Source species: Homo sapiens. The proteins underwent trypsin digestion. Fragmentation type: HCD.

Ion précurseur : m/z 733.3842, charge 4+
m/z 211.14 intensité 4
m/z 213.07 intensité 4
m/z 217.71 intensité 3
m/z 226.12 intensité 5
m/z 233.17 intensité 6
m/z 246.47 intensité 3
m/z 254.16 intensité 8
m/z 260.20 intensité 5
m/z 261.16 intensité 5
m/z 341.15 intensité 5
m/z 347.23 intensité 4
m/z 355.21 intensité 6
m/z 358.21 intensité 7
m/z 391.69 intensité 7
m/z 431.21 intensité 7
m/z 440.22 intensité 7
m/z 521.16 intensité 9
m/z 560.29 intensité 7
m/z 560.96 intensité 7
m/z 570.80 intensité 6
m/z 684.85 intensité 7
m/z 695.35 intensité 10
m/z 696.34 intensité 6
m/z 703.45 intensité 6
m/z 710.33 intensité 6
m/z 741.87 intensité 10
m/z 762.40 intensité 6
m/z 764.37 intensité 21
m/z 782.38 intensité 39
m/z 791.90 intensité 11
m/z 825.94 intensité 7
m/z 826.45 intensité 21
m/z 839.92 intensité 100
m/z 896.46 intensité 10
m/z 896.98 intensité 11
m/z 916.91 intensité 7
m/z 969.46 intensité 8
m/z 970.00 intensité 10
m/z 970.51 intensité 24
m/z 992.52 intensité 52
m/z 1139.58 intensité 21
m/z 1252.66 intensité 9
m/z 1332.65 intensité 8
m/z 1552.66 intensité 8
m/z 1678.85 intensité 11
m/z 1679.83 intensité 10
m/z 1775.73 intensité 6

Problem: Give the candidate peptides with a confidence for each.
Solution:
1) RPTPQDSPIFLPVDDTSFRWVESLK | very high, 99%

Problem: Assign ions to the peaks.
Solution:
* 211.14 = int. PI
* 226.12 = int. PQ
* 233.17 = int. IF-CO
* 254.16 = b2
* 260.20 = y2
* 261.16 = int. IF
* 341.15 = int. PQD
* 347.23 = y3
* 355.21 = b3
* 358.21 = int. PIF
* 391.69 = b7 2+
* 431.21 = b8-H2O 2+
* 440.22 = b8 2+
* 560.29 = y14 3+
* 695.35 = b6
* 741.87 = y12 2+
* 764.37 = b7-H2O
* 782.38 = b7
* 839.92 = b15 2+
* 896.46 = y15 2+
* 970.00 = y16 2+
* 992.52 = b9
* 1139.58 = b10
* 1252.66 = b11
* 1678.85 = b15

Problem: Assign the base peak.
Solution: The peak at m/z 839.92 is the ion b15 2+, which here means the first 15 residues (RPTPQDSPIFLPVDD), charge 2+.

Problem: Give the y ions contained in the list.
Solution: y2, y3, y12, y14, y15 and y16.

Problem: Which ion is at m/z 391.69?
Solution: m/z: 391.69 | Ion: b7 2+ | Description: the first 7 residues (RPTPQDS), charge 2+

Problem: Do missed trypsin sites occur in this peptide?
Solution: Cleavage did not occur after R19; the total is 1.